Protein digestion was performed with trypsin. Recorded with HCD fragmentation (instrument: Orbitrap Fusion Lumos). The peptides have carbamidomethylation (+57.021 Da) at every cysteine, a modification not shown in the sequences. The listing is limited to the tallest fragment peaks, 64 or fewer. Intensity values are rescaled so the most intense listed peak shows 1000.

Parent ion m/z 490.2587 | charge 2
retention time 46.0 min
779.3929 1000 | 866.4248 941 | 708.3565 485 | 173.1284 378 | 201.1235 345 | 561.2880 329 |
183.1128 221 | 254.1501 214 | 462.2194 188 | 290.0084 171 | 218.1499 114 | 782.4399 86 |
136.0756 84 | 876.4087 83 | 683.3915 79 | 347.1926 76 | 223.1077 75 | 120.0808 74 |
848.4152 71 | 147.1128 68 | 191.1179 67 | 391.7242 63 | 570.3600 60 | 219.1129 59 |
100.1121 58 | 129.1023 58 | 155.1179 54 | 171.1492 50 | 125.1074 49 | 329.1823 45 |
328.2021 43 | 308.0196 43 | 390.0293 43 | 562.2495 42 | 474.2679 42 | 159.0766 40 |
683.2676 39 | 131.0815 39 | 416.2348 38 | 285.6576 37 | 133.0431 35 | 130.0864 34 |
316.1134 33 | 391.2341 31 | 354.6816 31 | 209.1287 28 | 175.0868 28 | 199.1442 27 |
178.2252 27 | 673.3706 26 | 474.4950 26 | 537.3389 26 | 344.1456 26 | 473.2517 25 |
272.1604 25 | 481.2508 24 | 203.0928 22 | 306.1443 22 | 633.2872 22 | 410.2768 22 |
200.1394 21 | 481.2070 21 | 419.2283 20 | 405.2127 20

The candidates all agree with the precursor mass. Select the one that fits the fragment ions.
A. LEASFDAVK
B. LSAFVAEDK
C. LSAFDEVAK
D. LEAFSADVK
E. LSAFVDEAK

E, which is LSAFVDEAK. Ion types: b and y; matched: 2 for A, 10 for B, 10 for C, 2 for D and 12 for E.

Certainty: very high, 99%
Ions assigned:
mz,ion
120.0808,F immonium
129.1023,y1-H2O+
130.0864,y1-NH3+
131.0815,internal SA-CO
147.1128,y1+
159.0766,internal SA
173.1284,a2+
183.1128,b2-H2O+
191.1179,internal AF-CO
200.1394,y2-H2O+
201.1235,b2+
218.1499,y2+
219.1129,internal AF
254.1501,b3-H2O+
272.1604,b3+
306.1443,internal SAF
316.1134,internal DEA
329.1823,y3-H2O+
344.1456,internal VDE
347.1926,y3+
354.6816,y6++
391.2341,a4+
405.2127,internal SAFV
419.2283,b4+
462.2194,y4+
481.2508,precursor-H2O++
561.2880,y5+
708.3565,y6+
779.3929,y7+
848.4152,y8-H2O+
866.4248,y8+